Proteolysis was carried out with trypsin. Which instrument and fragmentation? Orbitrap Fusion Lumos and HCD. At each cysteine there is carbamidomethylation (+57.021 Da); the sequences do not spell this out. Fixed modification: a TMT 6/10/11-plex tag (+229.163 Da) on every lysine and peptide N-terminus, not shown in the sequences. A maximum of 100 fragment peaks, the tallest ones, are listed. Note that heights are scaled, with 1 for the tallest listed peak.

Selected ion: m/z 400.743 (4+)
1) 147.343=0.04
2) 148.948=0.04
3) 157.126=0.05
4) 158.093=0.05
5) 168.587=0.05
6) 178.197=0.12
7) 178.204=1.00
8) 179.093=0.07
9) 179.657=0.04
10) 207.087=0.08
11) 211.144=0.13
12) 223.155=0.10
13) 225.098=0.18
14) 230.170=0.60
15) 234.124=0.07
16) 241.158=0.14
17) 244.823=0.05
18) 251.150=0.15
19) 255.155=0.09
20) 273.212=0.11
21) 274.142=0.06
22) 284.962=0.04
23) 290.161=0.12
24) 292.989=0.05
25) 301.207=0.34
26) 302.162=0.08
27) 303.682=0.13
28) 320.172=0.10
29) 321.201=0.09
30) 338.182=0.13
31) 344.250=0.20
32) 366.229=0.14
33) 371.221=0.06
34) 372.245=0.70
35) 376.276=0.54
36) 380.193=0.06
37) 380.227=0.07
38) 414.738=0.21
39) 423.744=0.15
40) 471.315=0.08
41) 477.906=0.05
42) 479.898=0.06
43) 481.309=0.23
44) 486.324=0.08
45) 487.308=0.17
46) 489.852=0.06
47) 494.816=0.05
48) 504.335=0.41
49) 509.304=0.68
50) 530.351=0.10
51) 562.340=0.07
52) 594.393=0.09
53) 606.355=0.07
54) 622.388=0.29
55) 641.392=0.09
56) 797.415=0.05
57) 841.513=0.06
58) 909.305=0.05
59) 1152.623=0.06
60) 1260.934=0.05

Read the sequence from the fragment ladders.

With m/z 400.743 and charge 4+, the precursor has a neutral mass of 1598.943 Da.

The y ladder begins at 19.018 (water plus a proton) and is read from the C-terminus:
y1 376.276: +357.258 = K(+229.16)
y2 504.335: +128.059 = Q
y3 641.392: +137.057 = H
y5 841.513: +200.121 = a gap, perhaps L/I + S, or T + V
Last y ion to MH+: 758.44 = a gap that this step does not resolve

b ions: N-terminus first, starting mass one proton (1.007):
b1 301.207: +300.200 = A with the terminal +229.16
b2 372.245: +71.038 = A
b3 509.304: +137.059 = H
b4 622.388: +113.084 = L/I

Given the precursor mass, the b ion at 622.388 and the y ion at 841.513 break bonds that are 137.06 apart: H

Result: AAHLH[200.121 Da]HQK, incomplete where a mass is shown. L stands for leucine or isoleucine, which have the same mass.

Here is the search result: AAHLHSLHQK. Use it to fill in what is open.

200.121: SL, 200.116 by calculation
Calculated mass 1598.941 Da; observed 1598.943 Da.

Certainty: 0.99
Fragment matches: 376.276 y1, 504.335 y2, 641.392 y3, 321.201 y3 2+, 841.513 y5, 301.207 b1, 372.245 b2, 509.304 b3, 255.155 b3 2+, 622.388 b4, 380.227 b5 2+, 423.744 b6 2+, 486.324 y2-H2O, 487.308 y2-NH3, 371.221 b5-H2O 2+, 414.738 b6-H2O 2+, 273.212 a1, 344.250 a2, 481.309 a3, 594.393 a4, 207.087 internal HS-H2O, 223.155 internal HL-CO, 225.098 internal HS, 251.150 internal HL, 320.172 internal LHS-H2O, 338.182 internal LHS, 230.170 cleaved tag